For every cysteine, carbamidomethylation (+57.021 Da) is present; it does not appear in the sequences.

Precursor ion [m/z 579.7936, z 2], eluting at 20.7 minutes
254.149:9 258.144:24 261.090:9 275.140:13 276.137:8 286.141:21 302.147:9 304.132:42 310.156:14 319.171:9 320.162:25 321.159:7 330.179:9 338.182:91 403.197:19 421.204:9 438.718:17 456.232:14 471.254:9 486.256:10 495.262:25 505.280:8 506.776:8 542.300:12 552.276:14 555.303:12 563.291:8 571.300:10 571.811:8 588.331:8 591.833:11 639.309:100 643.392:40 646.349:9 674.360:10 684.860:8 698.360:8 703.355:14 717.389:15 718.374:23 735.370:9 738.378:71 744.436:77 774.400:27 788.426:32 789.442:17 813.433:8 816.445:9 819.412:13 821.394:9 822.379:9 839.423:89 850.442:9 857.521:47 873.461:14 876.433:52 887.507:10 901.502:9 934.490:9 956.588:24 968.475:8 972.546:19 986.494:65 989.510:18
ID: TAFTVSVDYR (confidence 99%)
Modifications: none; Molecular formula: C52H79N13O17; Share of listed intensity explained: 38%; Cleavages seen: 6 of 9; From protein: 3,4-dihydroxy-2-butanone 4-phosphate synthase (ribB, A0AAE6G099); Protein's organism: Myxococcus xanthus; Measured neutral mass: 1157.573 Da
Identified fragments:
- b(3)-H2O, 302.147
- b(3), 320.162
- y(2)-NH3, 321.159
- y(2), 338.182
- b(4)-H2O, 403.197
- b(4), 421.204
- y(4), 552.276
- y(5), 639.309
- y(6), 738.378
- b(8), 821.394
- y(7), 839.423
- y(8)-H2O, 968.475
- y(8), 986.494

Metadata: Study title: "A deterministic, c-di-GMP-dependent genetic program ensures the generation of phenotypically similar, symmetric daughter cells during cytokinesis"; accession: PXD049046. In terms of species, the sample is from Myxococcus xanthus. Sample details: material: cells; treatment: biotin 100 µM and cephalexin 35 µg/ml; time: 4 h; medium: 1% CTT liquid medium; extract: streptavidin enrichment of biotinylated proteins, on-bead tryptic digest. The peptides result from digestion with trypsin. These are HCD spectra acquired on Orbitrap Exploris 480.